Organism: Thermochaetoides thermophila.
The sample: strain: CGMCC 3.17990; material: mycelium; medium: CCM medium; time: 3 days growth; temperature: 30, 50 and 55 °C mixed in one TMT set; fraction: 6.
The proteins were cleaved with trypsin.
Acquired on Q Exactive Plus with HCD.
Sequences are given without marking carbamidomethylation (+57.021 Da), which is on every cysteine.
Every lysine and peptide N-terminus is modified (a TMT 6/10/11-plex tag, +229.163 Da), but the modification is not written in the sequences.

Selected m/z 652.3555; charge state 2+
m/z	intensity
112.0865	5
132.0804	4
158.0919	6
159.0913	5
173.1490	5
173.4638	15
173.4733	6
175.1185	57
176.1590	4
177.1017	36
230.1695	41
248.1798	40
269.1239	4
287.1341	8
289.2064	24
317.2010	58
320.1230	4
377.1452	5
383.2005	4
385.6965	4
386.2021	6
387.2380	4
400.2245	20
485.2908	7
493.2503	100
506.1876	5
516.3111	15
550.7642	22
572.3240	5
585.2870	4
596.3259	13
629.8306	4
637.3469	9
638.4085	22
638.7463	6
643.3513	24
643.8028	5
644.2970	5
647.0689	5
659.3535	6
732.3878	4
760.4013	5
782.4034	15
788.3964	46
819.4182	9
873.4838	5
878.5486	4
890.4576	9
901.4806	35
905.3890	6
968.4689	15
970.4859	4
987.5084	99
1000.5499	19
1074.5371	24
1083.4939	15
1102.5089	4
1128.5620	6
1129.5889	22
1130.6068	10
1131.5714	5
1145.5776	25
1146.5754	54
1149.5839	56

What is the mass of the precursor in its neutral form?
1302.696 Da, which is the difference m/z − 1.00728 multiplied by 2.

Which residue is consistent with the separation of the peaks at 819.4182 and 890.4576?
Measured gap 71.0394 versus residue mass 71.0371: a match to alanine (A).

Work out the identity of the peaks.
- 175.12: y1
- 516.31: y4
- 732.39: y6
- 819.42: y7
- 890.46: y8
- 987.51: y9
- 317.20: b1
- 485.29: b3
- 572.32: b4
- 659.35: b5
- 788.40: b6
- 901.48: b7
- 1000.55: b8
- 1129.59: b9
- 158.09: y1-NH3
- 287.13: y2-NH3
- 386.20: y3-NH3
- 970.49: y9-NH3
- 289.21: a1
- 760.40: a6
- 873.48: a7
- 643.35: p-H2O 2+
- 585.29: int. PASSEL
- 112.09: imm R-NH3
- 230.17: tag ion

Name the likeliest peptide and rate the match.
1. SPASSELVER	0.99

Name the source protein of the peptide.
Rhodanese domain-containing protein (CTHT_0072010, G0SFT0, Chaetomium thermophilum), residues 28 to 37.